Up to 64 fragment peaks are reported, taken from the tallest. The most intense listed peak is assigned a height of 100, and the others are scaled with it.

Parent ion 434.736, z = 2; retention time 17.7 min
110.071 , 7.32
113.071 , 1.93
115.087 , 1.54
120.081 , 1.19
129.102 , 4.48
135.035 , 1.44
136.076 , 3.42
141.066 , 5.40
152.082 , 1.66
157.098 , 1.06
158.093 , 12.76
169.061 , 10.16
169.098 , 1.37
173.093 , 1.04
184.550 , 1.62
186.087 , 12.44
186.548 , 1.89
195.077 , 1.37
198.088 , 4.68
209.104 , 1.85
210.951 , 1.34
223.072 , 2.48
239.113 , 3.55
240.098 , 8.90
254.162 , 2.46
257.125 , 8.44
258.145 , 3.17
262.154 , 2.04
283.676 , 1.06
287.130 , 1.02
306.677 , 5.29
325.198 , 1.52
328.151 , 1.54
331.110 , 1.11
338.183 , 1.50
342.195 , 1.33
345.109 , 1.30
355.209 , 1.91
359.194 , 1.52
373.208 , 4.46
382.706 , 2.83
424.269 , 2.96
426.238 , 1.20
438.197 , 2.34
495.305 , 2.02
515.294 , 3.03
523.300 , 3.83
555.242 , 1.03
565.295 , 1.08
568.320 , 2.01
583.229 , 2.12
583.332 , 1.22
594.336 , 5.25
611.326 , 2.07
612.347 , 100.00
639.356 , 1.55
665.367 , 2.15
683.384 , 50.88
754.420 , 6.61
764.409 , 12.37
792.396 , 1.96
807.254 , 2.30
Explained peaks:
ion	m/z
y3 +PAA	258.145
y4 +T	359.194
y5 +R	515.294
y6 +P	612.347
y6(2+)	306.677
y7 +A	683.384
y7(2+)	342.195
y8 +A	754.420
b2 +NA	186.087
b3 +A	257.125
b6 +PRT	611.326
y6-18	594.336
y7-18	665.367
b2-17	169.061
b3-18	239.113
b3-17	240.098
a2	158.093
a6	583.332
internal AP	169.098
internal PR	254.162
internal APR	325.198
internal PRT	355.209
internal PRTPA	523.300
Likeliest peptide: NAAPRTPAA
Conf.: secure, 99%
Calculated mass: 867.4563 Da | Bond coverage: 6 of 8

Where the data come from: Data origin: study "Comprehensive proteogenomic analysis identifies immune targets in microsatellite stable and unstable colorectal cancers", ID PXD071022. The sample was prepared from Homo sapiens. Recorded for this sample: material: primary tumor tissue (colon); clinical group: colorectal adenocarcinoma; extract: HLA class I peptides (W6/32 immunoprecipitation). Digestion protocol: none (no protease). The mass spectrometer used for acquisition was Orbitrap Ascend.